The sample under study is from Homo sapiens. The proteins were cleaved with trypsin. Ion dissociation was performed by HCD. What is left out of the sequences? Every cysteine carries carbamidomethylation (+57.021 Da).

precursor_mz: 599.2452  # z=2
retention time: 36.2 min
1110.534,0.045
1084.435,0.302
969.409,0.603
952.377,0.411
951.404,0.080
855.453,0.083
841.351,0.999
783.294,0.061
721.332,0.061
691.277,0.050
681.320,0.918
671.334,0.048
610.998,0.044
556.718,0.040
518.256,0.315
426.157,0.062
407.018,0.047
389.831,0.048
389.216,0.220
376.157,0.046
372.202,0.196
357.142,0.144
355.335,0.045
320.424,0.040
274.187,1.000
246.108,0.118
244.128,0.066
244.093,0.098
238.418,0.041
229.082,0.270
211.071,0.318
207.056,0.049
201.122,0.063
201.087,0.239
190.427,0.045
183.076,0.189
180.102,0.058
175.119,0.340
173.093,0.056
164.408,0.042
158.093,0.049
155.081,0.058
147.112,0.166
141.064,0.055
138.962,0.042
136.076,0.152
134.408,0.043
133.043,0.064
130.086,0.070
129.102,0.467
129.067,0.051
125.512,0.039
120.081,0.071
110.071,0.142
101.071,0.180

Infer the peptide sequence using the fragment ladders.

Charge 2+ and m/z 599.2452 put the neutral mass of the precursor at 1196.476 Da.

From a start of water plus a proton (19.018), the y ions read from the C-terminal end:
y1 175.119: +156.101 = R
y2 274.187: +99.068 = V
y3 389.216: +115.029 = D
y4 518.256: +129.040 = E
y5 681.320: +163.064 = Y
y6 841.351: +160.031 = C(+57.02)
y7 969.409: +128.058 = Q
y8 1084.435: +115.026 = D
Step from the final y ion to the whole peptide (MH+): 113.05 = A with the terminal +42.01

b ions read from the N-terminal end; the starting point is a proton (1.007):
b2 229.082: +228.075 = a gap that fits M + P, or N + N (order open)
b3 357.142: +128.060 = Q

The peptide (ac)-ADQCYEDVR is the match, with a theoretical mass of 1196.477 Da.

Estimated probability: 99%
Fragment assignments: 274.187: y2; 841.351: y6; 681.320: y5; 969.409: y7; 952.377: y7-NH3; 175.119: y1; 211.071: b2-H2O; 518.256: y4; 1084.435: y8; 229.082: b2; 201.087: a2; 389.216: y3; 101.071: imm. Q; 136.076: imm. Y; 357.142: b3; 244.093: int(DQ); 951.404: y7-H2O; 133.043: imm. C(cam); 158.093: y1-NH3